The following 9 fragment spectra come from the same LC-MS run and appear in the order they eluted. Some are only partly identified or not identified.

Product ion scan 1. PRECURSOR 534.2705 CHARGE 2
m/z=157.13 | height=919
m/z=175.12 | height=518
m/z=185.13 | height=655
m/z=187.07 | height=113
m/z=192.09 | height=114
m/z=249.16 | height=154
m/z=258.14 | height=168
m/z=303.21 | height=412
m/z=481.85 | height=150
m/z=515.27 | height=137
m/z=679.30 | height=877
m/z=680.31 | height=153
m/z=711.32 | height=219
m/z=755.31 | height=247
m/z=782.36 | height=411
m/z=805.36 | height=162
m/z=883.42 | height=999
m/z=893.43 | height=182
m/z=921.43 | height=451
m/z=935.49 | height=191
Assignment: ALTAAGGDIEK, carrying a sodium ion in place of a proton (+21.982 Da) at an undetermined site 0.90
Assignments: 883.42 is y9; 157.13 is a2; 679.30 is b8; 185.13 is b2; 921.43 is b10; 782.36 is y8; 711.32 is y7; 893.43 is a10; 258.14 is y2-H2O

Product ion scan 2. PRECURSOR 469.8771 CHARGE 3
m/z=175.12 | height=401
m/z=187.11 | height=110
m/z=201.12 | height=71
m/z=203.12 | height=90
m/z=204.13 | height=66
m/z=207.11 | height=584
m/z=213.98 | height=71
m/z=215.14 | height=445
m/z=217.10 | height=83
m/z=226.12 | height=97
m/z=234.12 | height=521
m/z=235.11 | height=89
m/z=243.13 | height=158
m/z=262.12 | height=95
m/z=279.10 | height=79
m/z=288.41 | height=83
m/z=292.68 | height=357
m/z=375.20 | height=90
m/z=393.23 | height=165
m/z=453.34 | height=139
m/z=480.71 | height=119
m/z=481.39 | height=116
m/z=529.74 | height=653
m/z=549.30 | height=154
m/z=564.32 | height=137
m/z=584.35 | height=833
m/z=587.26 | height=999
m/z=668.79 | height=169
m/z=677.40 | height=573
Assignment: AYDVESDGGVAFR with a sodium ion in place of a proton (+21.982 Da); the site is not settled 0.90
Assignments: 587.26 is y11²⁺; 529.74 is y10²⁺; 207.11 is a2; 175.12 is y1; 668.79 is y12²⁺; 393.23 is y3; 549.30 is y5; 235.11 is b2; 217.10 is b2-H2O; 279.10 is YD internal

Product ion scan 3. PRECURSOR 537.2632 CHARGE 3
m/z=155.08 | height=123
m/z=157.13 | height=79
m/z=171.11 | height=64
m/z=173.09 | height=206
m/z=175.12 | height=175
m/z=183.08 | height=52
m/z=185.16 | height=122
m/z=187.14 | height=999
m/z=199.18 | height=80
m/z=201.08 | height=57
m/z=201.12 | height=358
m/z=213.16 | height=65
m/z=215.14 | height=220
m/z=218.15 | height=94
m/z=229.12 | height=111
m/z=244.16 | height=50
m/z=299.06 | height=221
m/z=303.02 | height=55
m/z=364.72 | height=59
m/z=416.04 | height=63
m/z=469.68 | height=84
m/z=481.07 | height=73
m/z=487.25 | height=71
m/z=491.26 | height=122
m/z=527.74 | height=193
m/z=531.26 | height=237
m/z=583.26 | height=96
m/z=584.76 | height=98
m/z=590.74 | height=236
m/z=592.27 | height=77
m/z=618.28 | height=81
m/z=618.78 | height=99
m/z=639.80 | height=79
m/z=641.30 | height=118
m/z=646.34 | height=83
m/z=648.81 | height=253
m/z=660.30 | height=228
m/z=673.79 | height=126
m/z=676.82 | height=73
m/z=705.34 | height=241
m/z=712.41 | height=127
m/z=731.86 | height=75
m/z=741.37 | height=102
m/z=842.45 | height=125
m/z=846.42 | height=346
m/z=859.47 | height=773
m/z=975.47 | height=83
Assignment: no peptide assigned

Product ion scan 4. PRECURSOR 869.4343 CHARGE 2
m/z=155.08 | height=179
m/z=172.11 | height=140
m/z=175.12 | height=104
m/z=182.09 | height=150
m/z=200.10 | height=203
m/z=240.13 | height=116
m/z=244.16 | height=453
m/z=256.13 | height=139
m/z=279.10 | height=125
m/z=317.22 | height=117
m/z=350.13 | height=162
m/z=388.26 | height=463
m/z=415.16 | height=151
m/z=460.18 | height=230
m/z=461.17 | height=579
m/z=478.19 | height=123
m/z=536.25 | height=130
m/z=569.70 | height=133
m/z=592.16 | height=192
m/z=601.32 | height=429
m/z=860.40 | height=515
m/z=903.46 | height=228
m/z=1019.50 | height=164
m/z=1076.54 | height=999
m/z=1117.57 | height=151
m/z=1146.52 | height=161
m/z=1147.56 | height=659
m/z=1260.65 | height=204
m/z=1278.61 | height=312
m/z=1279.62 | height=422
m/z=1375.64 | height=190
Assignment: QAYDLAGQEFNLGSPK 0.90
Assignments: 1076.54 is y10; 1147.56 is y11; 461.17 is b4-NH3; 860.40 is prec-H2O²⁺; 244.16 is y2; 460.18 is b4-H2O; 1260.65 is y12; 200.10 is b2; 1019.50 is y9; 350.13 is AYD internal; 182.09 is b2-H2O; 172.11 is a2; 279.10 is YD internal; 478.19 is b4

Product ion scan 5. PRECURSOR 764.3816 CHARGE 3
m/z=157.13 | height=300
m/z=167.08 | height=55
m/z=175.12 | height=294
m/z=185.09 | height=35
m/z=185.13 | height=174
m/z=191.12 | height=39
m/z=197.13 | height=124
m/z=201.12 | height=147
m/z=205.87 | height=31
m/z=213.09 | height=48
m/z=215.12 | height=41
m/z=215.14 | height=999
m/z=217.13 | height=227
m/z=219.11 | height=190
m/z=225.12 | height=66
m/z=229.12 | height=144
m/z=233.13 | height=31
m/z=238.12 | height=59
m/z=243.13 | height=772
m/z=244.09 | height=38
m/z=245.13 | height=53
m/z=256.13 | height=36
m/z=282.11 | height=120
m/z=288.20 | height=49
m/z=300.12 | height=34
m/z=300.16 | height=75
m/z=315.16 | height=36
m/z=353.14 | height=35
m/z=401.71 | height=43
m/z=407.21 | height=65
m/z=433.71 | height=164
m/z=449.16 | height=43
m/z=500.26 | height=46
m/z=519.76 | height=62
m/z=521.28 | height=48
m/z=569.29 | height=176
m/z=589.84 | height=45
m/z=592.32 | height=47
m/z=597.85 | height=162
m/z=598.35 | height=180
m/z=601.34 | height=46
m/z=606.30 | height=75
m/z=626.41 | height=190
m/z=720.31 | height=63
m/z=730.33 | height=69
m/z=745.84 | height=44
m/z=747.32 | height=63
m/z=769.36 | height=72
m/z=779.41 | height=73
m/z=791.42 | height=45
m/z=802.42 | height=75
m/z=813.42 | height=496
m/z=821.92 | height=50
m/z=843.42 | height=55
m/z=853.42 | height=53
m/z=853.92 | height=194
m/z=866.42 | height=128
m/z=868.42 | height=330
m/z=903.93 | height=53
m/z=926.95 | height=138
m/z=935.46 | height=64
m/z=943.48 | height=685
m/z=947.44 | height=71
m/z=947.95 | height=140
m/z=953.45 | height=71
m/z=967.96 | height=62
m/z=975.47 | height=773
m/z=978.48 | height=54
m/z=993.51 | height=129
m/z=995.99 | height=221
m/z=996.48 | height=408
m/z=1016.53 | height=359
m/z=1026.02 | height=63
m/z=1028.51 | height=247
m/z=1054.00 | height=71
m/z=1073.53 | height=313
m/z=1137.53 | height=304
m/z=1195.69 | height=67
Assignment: EIVPFSLRPDPSSPYGM[+15.9949]NIR 0.90
Assignments: 215.14 is a2; 975.47 is y17²⁺; 243.13 is b2; 943.48 is y17-CH4SO²⁺; 1073.53 is y10-CH4SO; 1137.53 is y10; 175.12 is y1; 569.29 is b10-NH3²⁺; 433.71 is y7²⁺; 926.95 is y16²⁺; 866.42 is y7; 802.42 is y7-CH4SO; 606.30 is y5; 769.36 is y6; 953.45 is y8; 225.12 is b2-H2O; 843.42 is b15²⁺; 853.42 is y15²⁺; 288.20 is y2; 401.71 is y7-CH4SO²⁺

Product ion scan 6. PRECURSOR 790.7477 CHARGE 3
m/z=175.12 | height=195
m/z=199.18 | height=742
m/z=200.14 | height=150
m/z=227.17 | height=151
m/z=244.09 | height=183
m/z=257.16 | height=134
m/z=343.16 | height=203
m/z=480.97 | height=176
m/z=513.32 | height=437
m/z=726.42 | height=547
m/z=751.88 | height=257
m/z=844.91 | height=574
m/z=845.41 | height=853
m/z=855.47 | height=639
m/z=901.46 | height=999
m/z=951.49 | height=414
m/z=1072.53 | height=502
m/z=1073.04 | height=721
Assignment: LIDQVLGEATPEQVEGGVPIQR with a sodium ion in place of a proton (+21.982 Da) (unlocalised) 0.40
Assignments: 901.46 is y17²⁺; 845.41 is y16²⁺ M+1; 199.18 is a2; 1073.04 is y20²⁺ M+1; 855.47 is y8; 844.91 is y16²⁺; 726.42 is y7; 1072.53 is y20²⁺; 513.32 is y4; 751.88 is y14²⁺; 343.16 is DQV internal; 175.12 is y1; 244.09 is DQ internal; 227.17 is b2; 257.16 is y4²⁺

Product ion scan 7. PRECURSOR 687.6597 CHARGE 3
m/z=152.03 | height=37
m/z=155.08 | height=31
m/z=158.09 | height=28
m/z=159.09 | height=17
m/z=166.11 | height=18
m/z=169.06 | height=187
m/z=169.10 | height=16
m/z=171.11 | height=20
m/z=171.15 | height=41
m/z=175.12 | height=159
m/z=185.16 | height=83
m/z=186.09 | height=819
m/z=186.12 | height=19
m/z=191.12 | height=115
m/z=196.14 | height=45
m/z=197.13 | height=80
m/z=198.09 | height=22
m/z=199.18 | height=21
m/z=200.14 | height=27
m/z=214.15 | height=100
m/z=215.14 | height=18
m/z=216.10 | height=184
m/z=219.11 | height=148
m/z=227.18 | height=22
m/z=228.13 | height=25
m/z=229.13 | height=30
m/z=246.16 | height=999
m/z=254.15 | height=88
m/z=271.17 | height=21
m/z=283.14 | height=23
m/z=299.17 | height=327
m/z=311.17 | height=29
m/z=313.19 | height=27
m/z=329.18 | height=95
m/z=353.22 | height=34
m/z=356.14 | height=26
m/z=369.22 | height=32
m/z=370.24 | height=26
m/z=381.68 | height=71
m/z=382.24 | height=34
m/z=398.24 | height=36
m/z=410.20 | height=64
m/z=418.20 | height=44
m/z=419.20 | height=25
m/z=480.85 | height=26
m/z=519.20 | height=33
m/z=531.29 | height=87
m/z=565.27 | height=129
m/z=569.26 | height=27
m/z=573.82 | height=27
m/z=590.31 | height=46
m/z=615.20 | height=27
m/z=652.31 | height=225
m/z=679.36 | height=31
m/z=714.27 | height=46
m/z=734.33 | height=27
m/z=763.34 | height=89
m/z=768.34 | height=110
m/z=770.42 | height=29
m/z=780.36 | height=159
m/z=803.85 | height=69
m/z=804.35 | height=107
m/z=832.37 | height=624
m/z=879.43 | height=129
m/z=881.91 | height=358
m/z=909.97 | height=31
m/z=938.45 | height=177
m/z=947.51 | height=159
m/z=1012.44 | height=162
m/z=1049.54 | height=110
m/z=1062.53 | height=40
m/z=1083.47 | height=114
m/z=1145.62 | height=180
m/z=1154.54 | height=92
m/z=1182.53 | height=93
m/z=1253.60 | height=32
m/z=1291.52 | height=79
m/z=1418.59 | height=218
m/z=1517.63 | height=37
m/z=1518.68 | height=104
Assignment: GQLVGAGYEDAVVQSFGDAR plus a sodium ion in place of a proton (+21.982 Da), site not determined 0.90
Assignments: 246.16 is y2; 186.09 is b2; 832.37 is y16²⁺; 881.91 is y17²⁺; 299.17 is b3; 652.31 is y6; 169.06 is b2-NH3; 216.10 is QS internal; 938.45 is y18²⁺; 1012.44 is b10; 780.36 is y7; 175.12 is y1; 879.43 is y8; 565.27 is y5; 1083.47 is b11; 768.34 is y14²⁺; 1049.54 is y10; 804.35 is y15²⁺ M+1; 1182.53 is b12; 1154.54 is a12; 763.34 is y7-NH3; 381.68 is y7-H2O²⁺; 803.85 is y15²⁺; 418.20 is y4; 398.24 is b4; 229.13 is y2-NH3; 158.09 is a2; 200.14 is VQ-CO internal; 370.24 is a4; 228.13 is VQ internal; 283.14 is y5²⁺; 198.09 is QS-H2O internal; 271.17 is a3; 171.11 is AV internal

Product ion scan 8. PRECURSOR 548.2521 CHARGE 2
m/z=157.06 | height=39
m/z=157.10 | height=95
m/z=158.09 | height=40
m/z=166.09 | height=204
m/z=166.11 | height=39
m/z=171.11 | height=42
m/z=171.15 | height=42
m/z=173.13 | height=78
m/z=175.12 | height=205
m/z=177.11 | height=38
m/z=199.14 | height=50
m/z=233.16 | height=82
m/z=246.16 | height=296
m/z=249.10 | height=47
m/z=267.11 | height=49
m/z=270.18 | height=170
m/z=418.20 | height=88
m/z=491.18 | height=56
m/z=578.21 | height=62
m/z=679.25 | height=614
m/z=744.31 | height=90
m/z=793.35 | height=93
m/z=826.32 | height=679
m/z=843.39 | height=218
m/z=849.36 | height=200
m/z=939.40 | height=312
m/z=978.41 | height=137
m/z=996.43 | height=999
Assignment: VGLFTSTDSF + a sodium ion in place of a proton (+21.982 Da) (site open) 0.90
Assignments: 996.43 is y9; 826.32 is y7; 679.25 is y6; 939.40 is y8; 843.39 is b8; 166.09 is y1; 270.18 is b3; 978.41 is y9-H2O; 157.10 is b2; 578.21 is y5; 491.18 is y4; 171.11 is GL internal

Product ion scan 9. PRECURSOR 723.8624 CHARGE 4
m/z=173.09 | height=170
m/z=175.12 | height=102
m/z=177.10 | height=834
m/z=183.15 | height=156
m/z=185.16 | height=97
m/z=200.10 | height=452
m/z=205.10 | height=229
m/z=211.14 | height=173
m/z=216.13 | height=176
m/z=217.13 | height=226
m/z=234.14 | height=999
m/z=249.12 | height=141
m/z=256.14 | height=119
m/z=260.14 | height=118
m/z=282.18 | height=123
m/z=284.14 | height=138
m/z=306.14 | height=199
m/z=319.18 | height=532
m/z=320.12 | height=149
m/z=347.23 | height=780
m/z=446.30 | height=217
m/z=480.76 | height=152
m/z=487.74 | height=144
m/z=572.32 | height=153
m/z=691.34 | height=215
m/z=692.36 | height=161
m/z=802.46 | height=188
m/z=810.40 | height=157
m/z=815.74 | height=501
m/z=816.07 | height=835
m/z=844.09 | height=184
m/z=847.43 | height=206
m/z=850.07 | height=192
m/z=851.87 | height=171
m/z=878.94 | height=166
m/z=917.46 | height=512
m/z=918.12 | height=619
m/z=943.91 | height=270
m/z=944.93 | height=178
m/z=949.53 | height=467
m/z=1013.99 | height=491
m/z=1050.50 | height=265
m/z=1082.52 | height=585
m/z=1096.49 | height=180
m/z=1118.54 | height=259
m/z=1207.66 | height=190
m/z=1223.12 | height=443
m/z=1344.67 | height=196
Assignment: AAGFTPLAHGSQPWQDGTVFENLVLSK plus a sodium ion in place of a proton (+21.982 Da), site not determined 0.40
Assignments: 234.14 is y2; 177.10 is GF-CO internal; 347.23 is y3; 1082.52 is y19²⁺; 917.46 is y25³⁺; 815.74 is y22³⁺; 1013.99 is y18²⁺; 949.53 is y8; 200.10 is b3; 1223.12 is y22²⁺; 205.10 is GF internal; 446.30 is y4; 306.14 is GFT internal; 802.46 is y7; 216.13 is y2-H2O; 211.14 is PL internal; 183.15 is PL-CO internal; 249.12 is FT internal; 284.14 is PW internal; 282.18 is PLA internal; 256.14 is PW-CO internal

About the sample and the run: Taxonomy: Pseudomonas aeruginosa PAO1. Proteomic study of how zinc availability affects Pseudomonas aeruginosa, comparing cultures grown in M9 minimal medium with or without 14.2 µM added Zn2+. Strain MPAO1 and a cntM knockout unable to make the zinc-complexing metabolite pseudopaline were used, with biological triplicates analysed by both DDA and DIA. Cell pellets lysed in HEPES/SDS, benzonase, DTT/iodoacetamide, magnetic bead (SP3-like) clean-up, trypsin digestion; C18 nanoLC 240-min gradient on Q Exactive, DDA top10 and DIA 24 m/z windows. Conditions of this sample: material: cells; medium: M9 minimal medium; time: 16 h (mid-log phase). The enzyme used for digestion was trypsin. MS instrument: Q Exactive.